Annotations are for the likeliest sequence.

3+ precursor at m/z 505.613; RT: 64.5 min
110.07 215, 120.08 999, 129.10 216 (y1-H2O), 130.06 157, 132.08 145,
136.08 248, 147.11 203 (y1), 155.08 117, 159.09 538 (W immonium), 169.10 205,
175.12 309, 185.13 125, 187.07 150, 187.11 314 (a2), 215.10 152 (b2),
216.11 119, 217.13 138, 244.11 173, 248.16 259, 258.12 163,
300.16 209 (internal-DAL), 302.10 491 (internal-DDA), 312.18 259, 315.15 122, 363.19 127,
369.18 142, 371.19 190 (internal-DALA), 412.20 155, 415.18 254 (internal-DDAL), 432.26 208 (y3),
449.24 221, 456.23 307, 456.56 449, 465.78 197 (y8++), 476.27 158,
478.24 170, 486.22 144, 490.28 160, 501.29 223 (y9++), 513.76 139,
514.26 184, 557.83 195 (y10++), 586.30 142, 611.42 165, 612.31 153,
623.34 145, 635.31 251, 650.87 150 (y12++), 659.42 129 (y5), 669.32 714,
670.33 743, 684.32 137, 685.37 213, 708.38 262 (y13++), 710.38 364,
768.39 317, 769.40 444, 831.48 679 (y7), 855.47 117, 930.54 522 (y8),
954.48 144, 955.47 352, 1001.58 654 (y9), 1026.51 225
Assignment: VDDALAVGDKVWVK (confidence 0.99)
Mods: none
Elemental formula: C69H111N17O21
Monoisotopic mass: 1513.8140 Da
Bonds covered: 9 of 13
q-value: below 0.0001
Measured neutral mass: 1513.817 Da
Likely co-fragmented peptide: FPGWAWVGYHHR (3+), giving y1 175.12, y2 312.18, y3 449.24, y4 612.31, y5 669.32, y6 768.39, y7 954.48

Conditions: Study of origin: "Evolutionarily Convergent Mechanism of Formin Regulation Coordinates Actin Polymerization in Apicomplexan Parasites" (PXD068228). Sample organism: Toxoplasma gondii ME49. Conditions of this sample: strain: ME49; extract: in-gel tryptic digest. Digested with trypsin. The data come from Orbitrap Eclipse.